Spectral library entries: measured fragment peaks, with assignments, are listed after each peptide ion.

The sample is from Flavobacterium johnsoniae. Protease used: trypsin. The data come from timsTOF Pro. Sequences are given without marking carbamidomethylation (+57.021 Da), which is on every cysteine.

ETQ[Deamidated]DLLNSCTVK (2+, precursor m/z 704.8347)
	215.138;104
	216.121;112
	228.167;95
	284.156;67
	287.656;75
	296.126;65
	312.150;68
	342.126;96 "b3-H2O"
	345.141;72
	360.139;73 "b3"
	367.159;105
	413.127;142
	430.172;106
	457.160;223 "b4-H2O"
	475.140;81
	475.164;222 "b4"
	507.258;94 "y4"
	510.262;65
	515.663;79
	518.735;72
	537.249;224
	542.248;175
	560.254;201 "a5"
	569.329;72
	570.240;812 "b5-H2O"
	585.285;85
	588.254;78 "b5"
	589.252;97
	589.811;92
	594.295;339 "y5"
	621.289;69
	632.824;95
	648.306;67
	651.293;69
	654.286;67
	658.303;64
	666.286;67
	673.318;102
	678.324;85
	685.332;112
	688.304;70
	690.321;157 "y6-H2O"
	691.306;133 "y6-NH3"
	697.804;118
	701.339;72 "b6"
	708.332;730 "y6"
	719.302;113
	730.246;126
	821.418;1000 "y7"
	821.586;86
	832.383;99
	833.397;96
	886.366;73
	934.498;115 "y8"
	935.507;275
	963.426;72
	1001.388;78
	1031.521;67 "y9-H2O"
	1036.471;73
	1049.527;180 "y9"
	1050.536;340
	1167.490;115
	1178.589;194
	1180.584;94
Certainty: 98%

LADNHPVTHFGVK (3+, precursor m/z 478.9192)
	235.114;52
	252.106;45 "int(NH)"
	303.204;111 "y3"
	306.092;48
	313.477;43
	338.186;51
	352.115;41
	367.138;79 "int(DNH)"
	384.199;47
	392.116;51
	395.136;38
	410.178;119
	432.264;67
	438.169;282 "int(ADNH)"
	441.563;58
	447.703;49
	450.261;92
	450.273;130 "y4"
	460.702;60
	470.213;42
	470.749;47
	489.555;90
	494.729;44
	511.278;189 "y9^2"
	511.787;61
	515.246;46
	521.190;53
	550.285;39
	552.788;48
	559.783;57 "y10-NH3^2"
	566.277;123
	569.313;62
	581.800;56
	582.302;60 "int(PVTHF)"
	595.288;38 "b11^2"
	607.313;47
	610.251;41
	617.270;39
	617.813;40
	626.308;60
	634.295;115
	641.343;58
	645.333;41
	652.340;39 "y12-H2O^2"
	652.825;66 "y12-NH3^2"
	661.334;506 "y12^2"
	678.794;49
	688.375;350 "y6"
	711.250;51
	711.408;39
	721.383;55
	738.381;70
	738.408;46
	747.391;38 "b7"
	758.410;46
	866.483;132 "y8-H2O"
	867.450;47
	872.410;47
	884.497;569 "y8"
	1021.547;38 "y9"
	1076.498;215
	1078.477;43
	1250.640;289 "y11"
	1321.667;1000 "y12"
Certainty: 99%

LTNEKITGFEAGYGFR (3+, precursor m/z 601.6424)
	305.153;199
	335.663;334 "y6^2"
	355.126;110
	379.205;167 "y3"
	380.214;196
	383.200;160
	456.210;174
	465.210;292 "y8-NH3^2"
	485.281;281
	487.280;160
	488.774;146
	494.222;263
	496.763;224
	502.774;224 "b9^2"
	507.229;93
	529.301;128
	542.250;85
	544.410;110
	557.272;164
	579.256;174
	599.293;1000 "y5"
	603.659;167
	648.326;171
	652.320;171
	654.295;210
	659.856;246
	661.268;182
	670.325;754 "y6"
	688.350;117
	695.840;128
	699.408;466 "b6"
	706.785;142
	729.362;189 "y13-NH3^2"
	729.871;306
	762.410;189
	769.400;256
	773.860;164
	775.883;146
	776.364;196
	794.889;623 "y14^2"
	799.379;349 "y7"
	800.363;100
	832.326;217
	846.434;135
	846.927;153
	857.359;139
	857.471;142 "b8"
	868.458;128
	869.382;164
	900.485;206
	901.445;164
	920.462;192
	949.357;75
	975.500;125
	1004.557;167 "b9"
	1020.510;82
	1104.514;89 "y10"
	1105.499;189
	1111.525;117
	1133.585;196 "b10"
	1192.552;117
	1218.612;121
	1261.644;128 "b12"
	1797.896;719
Certainty: 99%